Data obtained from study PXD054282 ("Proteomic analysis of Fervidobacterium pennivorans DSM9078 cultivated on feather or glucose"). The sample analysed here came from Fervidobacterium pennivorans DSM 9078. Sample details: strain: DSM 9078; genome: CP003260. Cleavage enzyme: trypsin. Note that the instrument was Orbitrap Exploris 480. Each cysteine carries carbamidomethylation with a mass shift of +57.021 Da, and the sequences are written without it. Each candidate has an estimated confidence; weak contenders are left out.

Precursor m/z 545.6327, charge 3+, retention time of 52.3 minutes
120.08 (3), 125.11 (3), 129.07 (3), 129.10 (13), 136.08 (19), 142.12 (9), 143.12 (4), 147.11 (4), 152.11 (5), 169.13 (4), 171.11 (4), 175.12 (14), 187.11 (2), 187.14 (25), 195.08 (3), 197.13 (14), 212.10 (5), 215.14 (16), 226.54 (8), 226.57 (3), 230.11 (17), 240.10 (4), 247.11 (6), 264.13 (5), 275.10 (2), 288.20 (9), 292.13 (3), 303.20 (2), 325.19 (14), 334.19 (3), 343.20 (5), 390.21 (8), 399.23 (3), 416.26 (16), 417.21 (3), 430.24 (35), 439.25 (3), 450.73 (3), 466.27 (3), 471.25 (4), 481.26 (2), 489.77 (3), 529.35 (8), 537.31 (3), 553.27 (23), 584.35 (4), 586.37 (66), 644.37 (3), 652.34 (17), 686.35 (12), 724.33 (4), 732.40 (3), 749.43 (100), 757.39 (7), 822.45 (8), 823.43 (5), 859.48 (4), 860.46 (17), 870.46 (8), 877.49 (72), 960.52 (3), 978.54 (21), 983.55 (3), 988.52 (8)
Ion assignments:
- y1 +R, 175.12
- y3 +SQ, 390.21
- y4 +Y, 553.27
- y5 +V, 652.34
- y7 +GL, 822.45
- b4, 471.25
- b5 +I, 584.35
- b6^2 +T, 343.20
- b8 +QG, 870.46
- b9 +L, 983.55
- b6-H2O^2, 334.19
- Y immonium, 136.08
Best match: KNIDITQGLVYSQR
Reliability: 99%
Modifications: none
Calculated mass: 1633.8788 Da
Precursor mass error: -1.5 ppm
Bond coverage: 9 of 13
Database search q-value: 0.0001
From protein: Adenylosuccinate lyase (Ferpe_1988, H9UEU3)
Position in protein: 343-356
Neutral mass: 1633.876 Da
Stretches of unproven order: K1-D4, S12-Q13
Likely also present: LTQYGLQLR, 2+, precursor 546.31. Ions: b2 215.14, y2 288.20, y3 416.26, y4 529.35, y5 586.37, y6 749.43, y7 877.49, y8 978.54